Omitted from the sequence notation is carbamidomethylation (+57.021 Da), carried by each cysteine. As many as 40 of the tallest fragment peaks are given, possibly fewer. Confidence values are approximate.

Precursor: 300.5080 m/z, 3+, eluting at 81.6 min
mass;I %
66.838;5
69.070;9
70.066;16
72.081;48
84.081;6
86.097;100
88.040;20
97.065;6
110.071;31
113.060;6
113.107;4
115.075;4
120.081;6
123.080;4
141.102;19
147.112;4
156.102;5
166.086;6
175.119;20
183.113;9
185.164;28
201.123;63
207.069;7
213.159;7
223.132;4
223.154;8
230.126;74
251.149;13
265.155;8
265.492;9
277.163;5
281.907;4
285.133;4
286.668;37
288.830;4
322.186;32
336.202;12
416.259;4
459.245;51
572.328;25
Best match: DLVLHFR 99%
Modifications: none
Molecular formula: C42H66N12O10
Theoretical neutral mass: 898.5025 Da
Mass error: -0.4 ppm
Bond coverage: 5 of 6
Source protein: Late secretory pathway protein AVL9 homolog (Avl9, Q80U56)
Position in protein: 182-188
Taxon: Mus musculus
Neutral mass: 898.502 Da
What each peak is:
mz,ion
86.097,immonium L/I
230.126,y3++
201.123,a2
459.245,y3
72.081,immonium V
286.668,y4++
322.186,y2
110.071,immonium H
185.164,int. LV-CO
572.328,y4
175.119,y1
88.040,a1
251.149,int. LH
336.202,y5++
223.154,int. LH-CO
213.159,int. LV
120.081,immonium F
285.133,int. HF

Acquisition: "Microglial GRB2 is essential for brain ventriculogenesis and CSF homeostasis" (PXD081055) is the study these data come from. The sample analysed here came from Mus musculus. The sample: material: whole brain; genotype: wild type (Grb2 fl/fl control). The proteins were cleaved with trypsin. Recorded with HCD fragmentation (instrument: Q Exactive Plus).